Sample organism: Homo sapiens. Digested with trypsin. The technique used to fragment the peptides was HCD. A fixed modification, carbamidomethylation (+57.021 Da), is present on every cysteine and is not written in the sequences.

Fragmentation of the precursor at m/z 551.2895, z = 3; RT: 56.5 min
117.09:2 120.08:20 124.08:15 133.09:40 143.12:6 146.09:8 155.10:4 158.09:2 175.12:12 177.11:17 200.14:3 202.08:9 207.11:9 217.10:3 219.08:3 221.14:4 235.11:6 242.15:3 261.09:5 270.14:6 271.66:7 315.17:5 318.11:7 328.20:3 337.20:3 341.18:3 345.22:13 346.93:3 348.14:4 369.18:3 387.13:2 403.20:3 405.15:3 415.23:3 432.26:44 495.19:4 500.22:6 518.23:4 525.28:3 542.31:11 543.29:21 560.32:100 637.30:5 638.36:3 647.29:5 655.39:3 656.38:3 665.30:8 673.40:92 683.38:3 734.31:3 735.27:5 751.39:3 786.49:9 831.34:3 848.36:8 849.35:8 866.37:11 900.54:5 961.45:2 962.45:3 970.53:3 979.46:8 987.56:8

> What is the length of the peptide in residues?
Peptide length = 15 residues.

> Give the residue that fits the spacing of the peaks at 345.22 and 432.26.
The gap is 87.04, which matches serine (S), residue mass 87.03.

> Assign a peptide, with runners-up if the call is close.
FSMEGISNILQSGIR
Chance of being right: 99%
Other candidates: none in contention

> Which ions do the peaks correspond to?
175.12 [y1 +R]; 345.22 [y3 +GI]; 432.26 [y4 +S]; 560.32 [y5 +Q]; 673.40 [y6 +L]; 337.20 [y6^2+]; 786.49 [y7 +I]; 987.56 [y9 +SN]; 235.11 [b2 +FS]; 495.19 [b4 +ME]; 665.30 [b6 +GI]; 866.37 [b8 +SN]; 979.46 [b9 +I]; 158.09 [y1-NH3]; 328.20 [y3-NH3]; 415.23 [y4-NH3]; 542.31 [y5-H2O]; 543.29 [y5-NH3]; 271.66 [y5-H2O^2+]; 655.39 [y6-H2O]; 656.38 [y6-NH3]; 970.53 [y9-NH3]; 217.10 [b2-H2O]; 348.14 [b3-H2O]; 647.29 [b6-H2O]; 734.31 [b7-H2O]; 848.36 [b8-H2O]; 849.35 [b8-NH3]; 961.45 [b9-H2O]; 207.11 [a2]; 637.30 [a6]; 202.08 [int. SN]; 219.08 [int. SM]; 242.15 [int. LQ]; 261.09 [int. ME]; 315.17 [int. ISN]; 318.11 [int. MEG]; 405.15 [int. SMEG]; 120.08 [Imm-F]; 962.45 [b9-H2O M+1]